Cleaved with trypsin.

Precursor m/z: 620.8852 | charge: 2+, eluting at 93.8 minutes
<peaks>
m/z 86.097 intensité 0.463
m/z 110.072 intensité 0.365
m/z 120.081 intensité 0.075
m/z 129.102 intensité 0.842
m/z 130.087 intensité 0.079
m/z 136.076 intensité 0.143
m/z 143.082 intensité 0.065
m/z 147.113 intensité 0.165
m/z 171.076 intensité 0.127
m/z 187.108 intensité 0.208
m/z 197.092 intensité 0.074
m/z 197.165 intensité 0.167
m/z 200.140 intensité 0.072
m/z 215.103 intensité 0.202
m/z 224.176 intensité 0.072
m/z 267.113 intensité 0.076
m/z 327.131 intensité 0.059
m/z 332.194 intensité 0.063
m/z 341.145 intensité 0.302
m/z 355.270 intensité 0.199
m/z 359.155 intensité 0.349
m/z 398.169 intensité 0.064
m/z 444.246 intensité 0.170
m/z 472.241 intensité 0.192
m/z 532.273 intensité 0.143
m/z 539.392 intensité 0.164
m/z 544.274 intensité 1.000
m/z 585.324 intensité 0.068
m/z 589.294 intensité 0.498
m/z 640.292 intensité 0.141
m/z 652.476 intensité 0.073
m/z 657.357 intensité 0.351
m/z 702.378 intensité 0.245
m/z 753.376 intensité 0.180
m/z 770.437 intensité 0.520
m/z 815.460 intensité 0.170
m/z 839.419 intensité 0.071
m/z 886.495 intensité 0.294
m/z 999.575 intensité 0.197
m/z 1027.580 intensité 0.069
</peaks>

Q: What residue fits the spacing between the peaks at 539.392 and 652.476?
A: Observed difference: 113.084. Matching residue: leucine or isoleucine (L/I). Residue mass: 113.084.

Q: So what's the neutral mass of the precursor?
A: Neutral mass = 2 × (m/z − 1.00728) = 1239.756 Da.

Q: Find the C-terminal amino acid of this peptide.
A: Lysine, i.e. K.

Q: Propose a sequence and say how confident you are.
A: KLIALLGPSGSGK
Reliability: 99%

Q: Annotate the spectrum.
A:
147.113 → y1
532.273 → y6
589.294 → y7
702.378 → y8
815.460 → y9
886.495 → y10
999.575 → y11
355.270 → b3
539.392 → b5
652.476 → b6
129.102 → y1-H2O
130.087 → y1-NH3
187.108 → y2-NH3
224.176 → b2-H2O
86.097 → imm(L/I)

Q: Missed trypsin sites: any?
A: missed=1; after K1.

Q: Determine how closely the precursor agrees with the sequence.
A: +0.6 ppm, based on a calculated m/z of 620.8848.

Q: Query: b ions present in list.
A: b3, b5 and b6.

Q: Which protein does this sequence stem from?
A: tRNA dimethylallyltransferase (miaA, O25961, Helicobacter pylori), residues 13 to 25.